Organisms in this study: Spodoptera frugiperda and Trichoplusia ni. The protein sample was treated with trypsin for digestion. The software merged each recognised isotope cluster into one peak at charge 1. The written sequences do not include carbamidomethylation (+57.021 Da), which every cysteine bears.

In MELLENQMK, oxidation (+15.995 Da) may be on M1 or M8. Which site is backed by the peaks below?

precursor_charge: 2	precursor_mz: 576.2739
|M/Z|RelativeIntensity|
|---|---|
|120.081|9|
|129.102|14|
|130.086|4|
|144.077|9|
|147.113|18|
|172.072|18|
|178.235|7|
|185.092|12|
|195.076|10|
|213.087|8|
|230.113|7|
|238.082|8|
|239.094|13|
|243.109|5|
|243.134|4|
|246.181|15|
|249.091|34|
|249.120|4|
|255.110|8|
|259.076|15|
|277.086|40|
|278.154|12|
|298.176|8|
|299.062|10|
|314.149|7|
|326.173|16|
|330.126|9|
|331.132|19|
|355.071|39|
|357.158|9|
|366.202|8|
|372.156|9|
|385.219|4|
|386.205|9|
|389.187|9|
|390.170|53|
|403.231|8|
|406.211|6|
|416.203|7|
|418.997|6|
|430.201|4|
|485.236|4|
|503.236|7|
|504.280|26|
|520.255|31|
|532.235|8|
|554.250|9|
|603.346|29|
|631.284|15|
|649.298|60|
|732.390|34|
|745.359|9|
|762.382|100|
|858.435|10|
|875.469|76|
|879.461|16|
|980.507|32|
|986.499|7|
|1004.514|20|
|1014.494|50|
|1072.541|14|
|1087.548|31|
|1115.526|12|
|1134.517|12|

Compatible with y5 at 649.298, y6 at 762.382 and y7 at 875.469: M1. Not compatible: M8. M[+15.9949]ELLENQMK, with M1 as the site.

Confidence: 0.99
Identified fragments: 147.113 -> y1, 278.154 -> y2, 406.211 -> y3, 520.255 -> y4, 649.298 -> y5, 762.382 -> y6, 875.469 -> y7, 1004.514 -> y8, 277.086 -> b2, 390.170 -> b3, 129.102 -> y1-H2O, 130.086 -> y1-NH3, 389.187 -> y3-NH3, 631.284 -> y5-H2O, 745.359 -> y6-NH3, 858.435 -> y7-NH3, 986.499 -> y8-H2O, 213.087 -> b2-CH4SO, 259.076 -> b2-H2O, 326.173 -> b3-CH4SO, 372.156 -> b3-H2O, 249.091 -> a2, 243.109 -> internal NQ, 243.134 -> internal EL, 485.236 -> internal LENQ